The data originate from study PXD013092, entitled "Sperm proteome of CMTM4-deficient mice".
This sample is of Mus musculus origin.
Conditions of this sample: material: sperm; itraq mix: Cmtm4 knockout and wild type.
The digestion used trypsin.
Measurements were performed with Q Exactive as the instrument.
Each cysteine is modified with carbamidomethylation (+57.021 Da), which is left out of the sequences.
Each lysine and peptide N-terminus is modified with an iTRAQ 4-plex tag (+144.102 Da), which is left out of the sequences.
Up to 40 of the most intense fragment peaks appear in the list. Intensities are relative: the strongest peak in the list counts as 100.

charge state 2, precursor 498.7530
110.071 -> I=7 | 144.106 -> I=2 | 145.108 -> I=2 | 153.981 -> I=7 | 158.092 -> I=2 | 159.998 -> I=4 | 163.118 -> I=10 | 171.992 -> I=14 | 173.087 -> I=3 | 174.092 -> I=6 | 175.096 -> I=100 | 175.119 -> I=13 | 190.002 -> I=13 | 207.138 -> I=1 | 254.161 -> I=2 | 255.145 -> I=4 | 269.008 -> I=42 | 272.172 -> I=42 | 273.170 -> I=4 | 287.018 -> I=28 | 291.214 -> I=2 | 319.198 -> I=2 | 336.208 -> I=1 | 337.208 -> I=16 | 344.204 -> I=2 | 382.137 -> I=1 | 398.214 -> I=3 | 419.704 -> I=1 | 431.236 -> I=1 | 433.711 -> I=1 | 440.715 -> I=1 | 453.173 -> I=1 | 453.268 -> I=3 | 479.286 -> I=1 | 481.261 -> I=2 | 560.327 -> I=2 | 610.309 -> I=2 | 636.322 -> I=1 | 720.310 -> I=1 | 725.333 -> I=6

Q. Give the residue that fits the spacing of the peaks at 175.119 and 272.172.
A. Observed 97.053, residue mass 97.053, matched to proline (P).

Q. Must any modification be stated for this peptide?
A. No, nothing to report.

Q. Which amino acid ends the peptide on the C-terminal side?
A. Residue: arginine (R).

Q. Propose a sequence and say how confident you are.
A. QAHEDPR (0.99)

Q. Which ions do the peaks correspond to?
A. imm. H at 110.071, intact tag at 145.108, y1-NH3 at 158.092, y1 at 175.119, y2-H2O at 254.161, y2-NH3 at 255.145, y2 at 272.172, b1 at 273.170, b2 at 344.204, internal-HED at 382.137, internal-AHED at 453.173, a3 at 453.268, b3 at 481.261, b4 at 610.309, b5 at 725.333

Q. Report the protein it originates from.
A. Nipsnap homolog 3A (Nipsnap3a, B1AWZ3), residues 212 to 218.

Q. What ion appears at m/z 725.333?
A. The ion b5 gives the peak at m/z 725.333; it corresponds to the first 5 residues (QAHED), charge 1+.

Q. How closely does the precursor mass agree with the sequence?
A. By calculation the m/z is 498.7526, which means an error of +0.8 ppm.